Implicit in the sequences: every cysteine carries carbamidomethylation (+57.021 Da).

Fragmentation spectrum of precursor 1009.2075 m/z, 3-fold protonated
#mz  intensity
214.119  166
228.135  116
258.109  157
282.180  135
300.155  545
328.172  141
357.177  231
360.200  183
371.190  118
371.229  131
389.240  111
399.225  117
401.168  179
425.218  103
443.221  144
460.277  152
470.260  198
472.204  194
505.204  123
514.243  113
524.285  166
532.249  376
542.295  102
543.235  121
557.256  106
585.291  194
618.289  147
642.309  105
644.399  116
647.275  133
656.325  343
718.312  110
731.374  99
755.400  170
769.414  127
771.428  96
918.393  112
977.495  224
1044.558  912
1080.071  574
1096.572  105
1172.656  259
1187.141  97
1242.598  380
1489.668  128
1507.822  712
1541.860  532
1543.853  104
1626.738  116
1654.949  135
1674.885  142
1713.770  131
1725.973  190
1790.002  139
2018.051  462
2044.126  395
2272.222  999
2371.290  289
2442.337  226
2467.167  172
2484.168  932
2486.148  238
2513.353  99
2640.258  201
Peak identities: internal DAA 258.109, b3 300.155, internal VDAA 357.177, internal DALA 371.190, y3-H2O 371.229, y3 389.240, b4 399.225, internal ADVD 401.168, y4 460.277, internal PSTDA 472.204, b5 514.243, b6 585.291, y6 644.399, b7 656.325, b8 755.400, y15++ 771.428, y10 1044.558, y11 1172.656, y15 1541.860, y16 1654.949, y17 1725.973, y20 2044.126
Call: LADVDAAVINGNFAIGAQLKPSTDALALEK (0.99)
Mods: none | Chemical formula: C134H221N35O44 | Calculated monoisotopic mass: 3024.6132 Da | Precursor mass error: -4.1 ppm | Cleavages seen: 15 of 29 | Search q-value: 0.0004 | Species: Streptomyces rimosus | Measured neutral mass: 3024.601 Da

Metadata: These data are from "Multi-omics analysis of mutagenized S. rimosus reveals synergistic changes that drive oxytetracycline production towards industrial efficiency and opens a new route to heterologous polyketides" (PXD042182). The sample comes from Streptomyces rimosus subsp. rimosus. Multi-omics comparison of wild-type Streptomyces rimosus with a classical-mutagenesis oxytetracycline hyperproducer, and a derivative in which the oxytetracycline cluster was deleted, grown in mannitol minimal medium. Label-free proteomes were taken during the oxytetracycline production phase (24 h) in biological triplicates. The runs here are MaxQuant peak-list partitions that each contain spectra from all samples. Recorded for this sample: material: cells. Protein digestion was performed with trypsin. Source instrument: Q Exactive HF. These are deconvoluted peaks, so an ion of higher charge, the precursor included, can appear at its 1+ m/z.